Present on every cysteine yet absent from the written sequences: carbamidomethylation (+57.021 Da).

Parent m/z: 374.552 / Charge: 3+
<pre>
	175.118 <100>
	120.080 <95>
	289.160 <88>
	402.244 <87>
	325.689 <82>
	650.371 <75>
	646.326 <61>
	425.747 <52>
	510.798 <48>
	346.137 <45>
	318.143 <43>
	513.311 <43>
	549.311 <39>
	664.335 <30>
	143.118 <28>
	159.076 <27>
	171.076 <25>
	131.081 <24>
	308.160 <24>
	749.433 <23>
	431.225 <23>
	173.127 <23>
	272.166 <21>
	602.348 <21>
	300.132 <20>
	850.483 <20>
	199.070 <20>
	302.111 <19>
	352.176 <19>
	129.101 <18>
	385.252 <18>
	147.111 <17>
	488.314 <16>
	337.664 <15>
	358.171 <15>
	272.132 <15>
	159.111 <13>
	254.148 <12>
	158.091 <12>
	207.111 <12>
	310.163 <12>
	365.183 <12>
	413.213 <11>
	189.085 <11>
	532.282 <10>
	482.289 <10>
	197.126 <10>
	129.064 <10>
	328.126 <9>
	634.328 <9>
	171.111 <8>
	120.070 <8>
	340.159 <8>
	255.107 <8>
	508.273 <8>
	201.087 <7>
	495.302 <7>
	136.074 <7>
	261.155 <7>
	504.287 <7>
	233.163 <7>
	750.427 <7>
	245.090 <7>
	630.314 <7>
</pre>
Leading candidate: TGITVHQLPR
Estimated confidence: 99%
Modified residues: none
Chemical formula: C49H84N16O14
Share of listed intensity explained: 36%
Backbone bonds with an ion: 8 of 9
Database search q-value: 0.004
Observed mass: 1120.634 Da
Order not fixed by the main ion series: I3-T4
Peak identities: [(131.08, "a2+"), (158.09, "y1-NH3+"), (159.08, "b2+"), (175.12, "y1+"), (254.15, "b3-H2O+"), (272.17, "y2+"), (325.69, "y5++"), (385.25, "y3+"), (425.75, "b8++"), (482.29, "y8++"), (495.30, "y4-H2O+"), (510.80, "y9++"), (513.31, "y4+"), (650.37, "y5+"), (749.43, "y6+"), (850.48, "b8+")]

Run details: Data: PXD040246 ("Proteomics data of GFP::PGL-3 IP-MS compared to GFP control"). Material from Caenorhabditis elegans was analysed. Proteins were digested with trypsin. Instrument: Orbitrap Exploris 480; fragmentation: HCD.